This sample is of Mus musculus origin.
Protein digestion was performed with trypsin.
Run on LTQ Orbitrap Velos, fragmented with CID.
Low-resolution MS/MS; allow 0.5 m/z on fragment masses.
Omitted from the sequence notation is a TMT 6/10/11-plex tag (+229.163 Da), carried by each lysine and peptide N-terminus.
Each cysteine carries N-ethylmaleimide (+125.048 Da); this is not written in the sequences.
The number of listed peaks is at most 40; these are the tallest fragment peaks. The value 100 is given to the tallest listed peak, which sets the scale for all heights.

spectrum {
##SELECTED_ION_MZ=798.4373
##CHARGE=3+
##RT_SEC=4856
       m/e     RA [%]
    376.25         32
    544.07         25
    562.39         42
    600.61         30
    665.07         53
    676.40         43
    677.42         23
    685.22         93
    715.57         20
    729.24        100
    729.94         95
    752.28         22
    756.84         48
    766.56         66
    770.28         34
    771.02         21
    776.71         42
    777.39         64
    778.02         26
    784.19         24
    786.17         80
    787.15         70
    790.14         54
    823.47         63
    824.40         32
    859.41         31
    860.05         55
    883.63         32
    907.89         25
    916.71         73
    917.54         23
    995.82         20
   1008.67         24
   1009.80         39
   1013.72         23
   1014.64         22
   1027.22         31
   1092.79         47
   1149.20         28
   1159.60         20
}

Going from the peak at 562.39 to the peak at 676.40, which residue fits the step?
Peak-to-peak difference 114.01; matches asparagine (N), residue mass 114.04.

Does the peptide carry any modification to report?
No, none.

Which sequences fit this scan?
REVSPSSNLEEIFNWK
ID confidence: 99%

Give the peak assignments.
376.25: y1, 562.39: y2, 676.40: y3, 823.47: y4, 544.07: b8++, 600.61: b9++, 665.07: b10++, 729.24: b11++, 786.17: b12++, 859.41: b13++, 916.71: b14++, 1009.80: b15++, 907.89: b14-H2O++ or b14-NH3++, 995.82: y15-H2O++ or y15-NH3++, 677.42: y3 13C, 824.40: y4 13C